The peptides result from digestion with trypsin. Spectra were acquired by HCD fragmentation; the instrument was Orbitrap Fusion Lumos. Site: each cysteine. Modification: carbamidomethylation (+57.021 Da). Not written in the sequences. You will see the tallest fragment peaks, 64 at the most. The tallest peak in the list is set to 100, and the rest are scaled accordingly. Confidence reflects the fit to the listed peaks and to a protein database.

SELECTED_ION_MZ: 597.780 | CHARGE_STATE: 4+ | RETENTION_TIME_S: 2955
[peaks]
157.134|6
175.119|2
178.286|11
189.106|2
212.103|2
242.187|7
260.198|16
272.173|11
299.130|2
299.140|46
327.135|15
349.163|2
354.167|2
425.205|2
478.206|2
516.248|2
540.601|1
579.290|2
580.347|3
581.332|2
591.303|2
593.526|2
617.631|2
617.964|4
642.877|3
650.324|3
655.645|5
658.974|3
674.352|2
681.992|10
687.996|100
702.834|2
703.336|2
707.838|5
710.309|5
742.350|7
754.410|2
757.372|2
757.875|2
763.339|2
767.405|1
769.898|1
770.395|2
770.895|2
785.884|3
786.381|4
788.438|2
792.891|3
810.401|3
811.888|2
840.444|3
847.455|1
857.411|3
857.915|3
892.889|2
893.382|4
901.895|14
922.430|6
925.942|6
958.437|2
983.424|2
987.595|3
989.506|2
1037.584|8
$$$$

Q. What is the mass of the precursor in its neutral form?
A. From (m/z − 1.00728) × 4 we get 2387.091 Da.

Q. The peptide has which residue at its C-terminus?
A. Lysine, K.

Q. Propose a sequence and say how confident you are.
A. YYPNHEAVDFYGHYKEDIK
Confidence: 99%
Other contenders: -

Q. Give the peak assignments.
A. 687.996 -> y17 3+, 299.140 -> a2, 260.198 -> y2, 327.135 -> b2, 742.350 -> y18 3+, 242.187 -> y2-H2O, 925.942 -> y15 2+, 655.645 -> y16 3+, 710.309 -> b17 3+, 707.838 -> y11 2+, 617.964 -> y15 3+ isotope, 857.915 -> y14 2+ isotope, 792.891 -> y13 2+, 650.324 -> y10 2+, 857.411 -> y14 2+, 617.631 -> y15 3+, 478.206 -> internal PNHE, 757.875 -> y12 2+ isotope, 593.526 -> parent-NH3 4+, 757.372 -> y12 2+, 212.103 -> internal PN, 349.163 -> internal PNH, 989.506 -> y8, 516.248 -> y17 4+